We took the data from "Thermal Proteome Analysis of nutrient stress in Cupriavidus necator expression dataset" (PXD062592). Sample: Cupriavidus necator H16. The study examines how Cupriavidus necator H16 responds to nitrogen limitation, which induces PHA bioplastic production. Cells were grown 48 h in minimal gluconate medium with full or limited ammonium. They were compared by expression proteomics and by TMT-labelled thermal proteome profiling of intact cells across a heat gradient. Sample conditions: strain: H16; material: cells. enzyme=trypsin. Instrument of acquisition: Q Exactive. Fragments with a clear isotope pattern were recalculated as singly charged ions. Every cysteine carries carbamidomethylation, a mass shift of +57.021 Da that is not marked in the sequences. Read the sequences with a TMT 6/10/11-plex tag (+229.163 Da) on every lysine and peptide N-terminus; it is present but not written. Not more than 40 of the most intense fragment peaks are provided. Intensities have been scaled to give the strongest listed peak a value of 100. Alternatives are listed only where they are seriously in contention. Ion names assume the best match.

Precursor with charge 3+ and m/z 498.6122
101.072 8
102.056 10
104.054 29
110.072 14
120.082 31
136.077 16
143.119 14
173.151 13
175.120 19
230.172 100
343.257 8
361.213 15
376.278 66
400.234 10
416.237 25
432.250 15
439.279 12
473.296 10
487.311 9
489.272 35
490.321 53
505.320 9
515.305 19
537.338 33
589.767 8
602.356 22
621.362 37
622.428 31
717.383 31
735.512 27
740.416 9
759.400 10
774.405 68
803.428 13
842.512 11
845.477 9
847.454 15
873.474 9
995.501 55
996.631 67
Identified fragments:
  376.278 y1
  490.321 y2
  621.362 y3
  361.213 b1
  432.250 b2
  489.272 b3
  602.356 b4
  717.383 b5
  774.405 b6
  873.474 b7
  473.296 y2-NH3
  845.477 a7
  104.054 M immonium
  230.172 cleaved tag
Interpretation: MAGLDGVMNK 0.99
PTMs: only the fixed ones | Chemical formula: C58[13C]8H114N14[15N]2O18S2 | Calculated mass: 1492.8148 Da | Backbone bonds with an ion: 9 of 9 | Protein: Glutamine synthetase (glnA1, Q0K990) | Residues: 379-388 | Protein's organism: Cupriavidus necator | Measured neutral mass: 1492.815 Da | Residues whose order the peaks leave open: none